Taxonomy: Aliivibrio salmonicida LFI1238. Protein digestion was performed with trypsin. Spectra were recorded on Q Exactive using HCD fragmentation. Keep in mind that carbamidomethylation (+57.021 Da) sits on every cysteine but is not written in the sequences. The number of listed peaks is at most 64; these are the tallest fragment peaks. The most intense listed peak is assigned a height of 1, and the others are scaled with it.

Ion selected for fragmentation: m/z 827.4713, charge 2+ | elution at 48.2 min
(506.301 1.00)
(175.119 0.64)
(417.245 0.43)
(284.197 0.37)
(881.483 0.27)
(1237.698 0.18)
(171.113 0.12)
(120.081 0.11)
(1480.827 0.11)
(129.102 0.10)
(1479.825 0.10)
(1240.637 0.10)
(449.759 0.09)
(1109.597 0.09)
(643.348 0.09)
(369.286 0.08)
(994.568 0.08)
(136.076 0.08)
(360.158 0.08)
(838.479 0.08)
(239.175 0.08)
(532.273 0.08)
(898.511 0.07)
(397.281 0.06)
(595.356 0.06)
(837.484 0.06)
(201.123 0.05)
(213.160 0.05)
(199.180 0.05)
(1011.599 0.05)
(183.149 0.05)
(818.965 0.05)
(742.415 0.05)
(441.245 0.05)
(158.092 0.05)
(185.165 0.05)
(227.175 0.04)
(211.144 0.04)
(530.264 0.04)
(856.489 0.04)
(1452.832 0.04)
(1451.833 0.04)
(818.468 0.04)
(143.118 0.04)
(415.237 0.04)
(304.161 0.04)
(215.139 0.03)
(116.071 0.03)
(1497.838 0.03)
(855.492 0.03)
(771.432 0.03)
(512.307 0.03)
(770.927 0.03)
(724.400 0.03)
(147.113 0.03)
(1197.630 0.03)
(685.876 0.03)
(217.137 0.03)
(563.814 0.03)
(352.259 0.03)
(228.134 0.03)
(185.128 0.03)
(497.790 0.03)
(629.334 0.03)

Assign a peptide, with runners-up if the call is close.
IGLLMDIPLRDIER
Assignment confidence: 0.99

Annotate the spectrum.
a2 = 143.118 | y1-NH3 = 158.092 | b2 = 171.113 | y1 = 175.119 | int(IP-CO) = 183.149 | int(LL-CO) = 199.180 | int(IP) = 211.144 | int(LL) = 227.175 | b3 = 284.197 | y2 = 304.161 | int(LMD) = 360.158 | a4 = 369.286 | b4 = 397.281 | int(GLLM) = 415.237 | y3 = 417.245 | y7-NH3++ = 441.245 | y7++ = 449.759 | y8-NH3++ = 497.790 | y8++ = 506.301 | y4 = 532.273 | y9++ = 563.814 | int(PLRDI) = 595.356 | y10++ = 629.334 | b6 = 643.348 | y11++ = 685.876 | int(PLRDIE) = 724.400 | y12++ = 742.415 | y13++ = 770.927 | y13++ isotope = 771.432 | p-H2O++ = 818.468 | p-NH3++ = 818.965 | y7-NH3 = 881.483 | y7 = 898.511 | y8-NH3 = 994.568 | y8 = 1011.599 | y9-NH3 = 1109.597 | b11 = 1237.698 | y10-NH3 = 1240.637 | a13 = 1451.833 | a13 isotope = 1452.832 | b13 = 1479.825 | b13 isotope = 1480.827

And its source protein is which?
DNA-directed RNA polymerase subunit beta' (rpoC, B6ENR2), residues 124 to 137.

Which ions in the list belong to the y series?
y1, y2, y3, y4, y7, y8, y9, y10, y11, y12 and y13.

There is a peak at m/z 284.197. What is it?
Ion: b3. m/z: 284.197. Corresponds to the first 3 residues (IGL), charge 1+.

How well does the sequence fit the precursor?
m/z calculated: 827.4715. Resulting error: -0.2 ppm.